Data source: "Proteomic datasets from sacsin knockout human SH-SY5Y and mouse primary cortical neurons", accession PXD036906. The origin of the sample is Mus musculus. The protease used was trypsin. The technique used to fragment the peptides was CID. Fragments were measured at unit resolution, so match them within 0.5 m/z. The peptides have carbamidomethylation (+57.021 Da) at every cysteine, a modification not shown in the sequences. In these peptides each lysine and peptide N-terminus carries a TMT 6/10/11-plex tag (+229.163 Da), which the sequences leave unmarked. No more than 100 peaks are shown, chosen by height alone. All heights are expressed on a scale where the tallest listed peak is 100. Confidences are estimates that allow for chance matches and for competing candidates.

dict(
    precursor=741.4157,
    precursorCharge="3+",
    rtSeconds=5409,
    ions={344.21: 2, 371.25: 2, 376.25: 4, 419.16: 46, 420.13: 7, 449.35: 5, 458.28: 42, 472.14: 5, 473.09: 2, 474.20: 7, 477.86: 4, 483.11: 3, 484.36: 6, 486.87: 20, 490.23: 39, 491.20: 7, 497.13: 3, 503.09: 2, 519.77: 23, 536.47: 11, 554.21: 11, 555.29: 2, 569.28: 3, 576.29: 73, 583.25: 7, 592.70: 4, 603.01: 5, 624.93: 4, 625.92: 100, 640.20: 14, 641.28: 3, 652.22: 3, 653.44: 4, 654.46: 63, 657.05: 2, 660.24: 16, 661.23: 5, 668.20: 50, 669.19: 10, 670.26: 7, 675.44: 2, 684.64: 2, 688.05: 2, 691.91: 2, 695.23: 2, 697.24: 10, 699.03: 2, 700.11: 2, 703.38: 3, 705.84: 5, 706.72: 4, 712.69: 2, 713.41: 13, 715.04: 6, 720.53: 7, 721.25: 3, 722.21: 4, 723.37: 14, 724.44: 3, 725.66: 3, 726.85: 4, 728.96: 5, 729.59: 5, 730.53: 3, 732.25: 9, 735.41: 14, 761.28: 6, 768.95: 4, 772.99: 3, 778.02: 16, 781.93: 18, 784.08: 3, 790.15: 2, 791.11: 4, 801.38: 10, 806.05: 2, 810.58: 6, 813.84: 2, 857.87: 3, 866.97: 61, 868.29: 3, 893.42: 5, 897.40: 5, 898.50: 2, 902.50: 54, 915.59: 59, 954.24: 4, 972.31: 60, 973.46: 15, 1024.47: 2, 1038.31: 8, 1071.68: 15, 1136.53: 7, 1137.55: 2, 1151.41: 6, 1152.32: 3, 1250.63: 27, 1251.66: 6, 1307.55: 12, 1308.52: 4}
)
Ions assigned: 625.92 -> b9++ | 576.29 -> b8++ | 654.46 -> b10++ | 866.97 -> b15++ | 972.31 -> y10 | 915.59 -> y9 | 902.50 -> b16++ | 668.20 -> b4 | 419.16 -> y3 | 458.28 -> y9++ | 490.23 -> y4 | 1250.63 -> b9 | 519.77 -> b7++ | 486.87 -> y10++ | 781.93 -> b13++ | 778.02 -> y15++ | 660.24 -> y6 | 973.46 -> y10 isotope | 1071.68 -> y11 | 735.41 -> precursor-H2O+++ | 640.20 -> a4 or y13-H2O++ | 1307.55 -> b10 | 536.47 -> y11++ | 801.38 -> y8-NH3 or b14-H2O++ | 669.19 -> b4 isotope | 1038.31 -> b7 | 491.20 -> y4 isotope | 420.13 -> y3 isotope | 1251.66 -> b9 isotope | 761.28 -> y7 | 661.23 -> y6 isotope | 1308.52 -> b10 isotope | 569.28 -> b3 | 344.21 -> b1
Peptide call: NPQVPCILVGPGTGIAPFR
ID confidence: almost certain
PTMs: only the fixed ones
Molecular formula: C98[13C]4H165N26[15N]O26S
Precursor error: +0.4 ppm
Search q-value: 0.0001
Species: Mus musculus